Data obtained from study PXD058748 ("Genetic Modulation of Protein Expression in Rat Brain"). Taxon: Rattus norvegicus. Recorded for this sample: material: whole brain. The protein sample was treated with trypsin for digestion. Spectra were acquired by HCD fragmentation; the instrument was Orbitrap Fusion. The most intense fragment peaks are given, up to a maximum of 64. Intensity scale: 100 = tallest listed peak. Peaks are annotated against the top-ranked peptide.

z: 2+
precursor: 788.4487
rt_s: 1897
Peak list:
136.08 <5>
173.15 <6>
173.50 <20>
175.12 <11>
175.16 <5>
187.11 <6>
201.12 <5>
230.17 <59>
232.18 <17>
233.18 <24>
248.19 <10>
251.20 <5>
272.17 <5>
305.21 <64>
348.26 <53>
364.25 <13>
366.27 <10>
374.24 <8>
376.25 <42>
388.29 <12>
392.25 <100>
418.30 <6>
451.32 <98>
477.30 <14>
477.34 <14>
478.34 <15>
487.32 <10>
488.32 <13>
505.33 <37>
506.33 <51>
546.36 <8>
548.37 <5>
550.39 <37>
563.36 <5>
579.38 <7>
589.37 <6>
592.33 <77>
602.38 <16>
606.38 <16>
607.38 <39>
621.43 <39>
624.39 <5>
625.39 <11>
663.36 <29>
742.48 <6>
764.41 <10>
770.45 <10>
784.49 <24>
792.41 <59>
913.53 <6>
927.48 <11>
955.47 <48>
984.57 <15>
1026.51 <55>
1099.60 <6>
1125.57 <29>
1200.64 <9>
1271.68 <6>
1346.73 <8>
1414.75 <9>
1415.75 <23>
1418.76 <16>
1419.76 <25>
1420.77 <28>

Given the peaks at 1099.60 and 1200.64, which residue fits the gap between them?
The spacing of 101.04 matches threonine (T), whose residue mass is 101.05.

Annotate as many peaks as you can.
{"imm Y": 136.08, "intact tag": 305.21, "a1": 348.26, "b1": 376.25, "y1": 451.32, "b2": 477.30, "y2": 550.39, "b3": 592.33, "y3": 621.43, "b4": 663.36, "a5": 764.41, "y4": 784.49, "b5": 792.41, "y5": 913.53, "a6": 927.48, "b6": 955.47, "y6": 984.57, "b7": 1026.51, "y7": 1099.60, "b8": 1125.57, "y8": 1200.64}

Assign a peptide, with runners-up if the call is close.
(tmtpro)-ATDAEYAVK(tmtpro)
Posterior probability: 99%

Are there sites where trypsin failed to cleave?
Missed sites: 0.

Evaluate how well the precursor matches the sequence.
From the calculated m/z, 788.4473, an error of +1.7 ppm follows.